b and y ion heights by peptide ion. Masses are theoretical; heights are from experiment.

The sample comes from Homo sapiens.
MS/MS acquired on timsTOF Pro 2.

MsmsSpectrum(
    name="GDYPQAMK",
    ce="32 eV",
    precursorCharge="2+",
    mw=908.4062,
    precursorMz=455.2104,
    masses=np.array([278.153, 349.190, 477.249, 574.302, 737.365]),
    heights=np.array([58, 6, 24, 100, 41]),
    label=["y2", "y3", "y4", "y5", "y6"]
)

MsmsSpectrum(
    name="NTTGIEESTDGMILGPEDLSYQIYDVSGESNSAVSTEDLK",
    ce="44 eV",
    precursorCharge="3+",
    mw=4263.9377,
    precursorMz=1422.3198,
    masses=np.array([375.224, 487.251, 692.346, 949.484, 1021.482, 1048.443, 1146.529, 1236.505, 1336.623, 1349.589, 1373.633, 1402.143, 1423.655, 1458.685, 1462.673]),
    heights=np.array([83, 61, 87, 41, 49, 74, 36, 43, 80, 65, 38, 70, 87, 100, 41]),
    label=["y3", "b5", "y6", "y9", "y19++", "b10", "y21++", "b12", "y13", "b13", "y25++", "y26++", "y14", "y27++", "b14"]
)

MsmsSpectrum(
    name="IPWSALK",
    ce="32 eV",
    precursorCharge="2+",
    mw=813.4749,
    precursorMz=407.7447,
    masses=np.array([260.197, 331.234, 418.266, 604.345, 701.398]),
    heights=np.array([100, 41, 61, 79, 64]),
    label=["y2", "y3", "y4", "y5", "y6"]
)

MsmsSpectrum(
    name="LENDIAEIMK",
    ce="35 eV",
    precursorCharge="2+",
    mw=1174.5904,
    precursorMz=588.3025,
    masses=np.array([243.134, 357.177, 472.204, 520.280, 591.317, 704.401, 819.428, 933.471, 1062.514]),
    heights=np.array([100, 54, 54, 51, 60, 26, 35, 34, 35]),
    label=["b2", "b3", "b4", "y4", "y5", "y6", "y7", "y8", "y9"]
)

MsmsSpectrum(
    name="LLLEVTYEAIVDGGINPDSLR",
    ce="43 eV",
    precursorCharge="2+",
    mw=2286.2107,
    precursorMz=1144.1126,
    masses=np.array([587.315, 832.482, 928.485, 1043.512, 1145.645]),
    heights=np.array([67, 44, 52, 22, 100]),
    label=["y5", "b7", "y9", "y10", "b10"]
)

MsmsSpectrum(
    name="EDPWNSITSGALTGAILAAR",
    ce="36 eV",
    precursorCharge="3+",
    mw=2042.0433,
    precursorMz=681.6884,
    masses=np.array([317.193, 430.277, 543.361, 614.398, 642.252, 671.420, 729.284, 772.468, 885.552, 899.994, 956.589, 1013.610, 1158.506, 1201.690]),
    heights=np.array([83, 15, 100, 59, 46, 77, 36, 76, 80, 84, 48, 51, 29, 38]),
    label=["y3", "y4", "y5", "y6", "b5", "y7", "b6", "y8", "y9", "y18++", "y10", "y11", "b11", "y13"]
)

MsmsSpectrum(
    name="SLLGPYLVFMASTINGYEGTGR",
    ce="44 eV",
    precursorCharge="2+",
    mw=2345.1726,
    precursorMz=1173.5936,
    masses=np.array([744.429, 853.380, 990.566, 1121.606, 1154.544, 1279.676]),
    heights=np.array([73, 81, 100, 14, 33, 34]),
    label=["b7", "y8", "b9", "b10", "y11", "b12"]
)

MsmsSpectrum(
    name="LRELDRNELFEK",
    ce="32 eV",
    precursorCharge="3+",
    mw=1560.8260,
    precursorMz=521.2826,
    masses=np.array([276.155, 392.227, 399.235, 449.249, 468.251, 513.770, 570.312, 627.346, 643.846, 665.350, 708.367, 1163.605]),
    heights=np.array([43, 40, 53, 67, 40, 100, 53, 47, 76, 31, 83, 32]),
    label=["y2", "b6++", "b3", "b7++", "y7++", "b8++", "b9++", "b5", "b10++", "y5", "b11++", "y9"]
)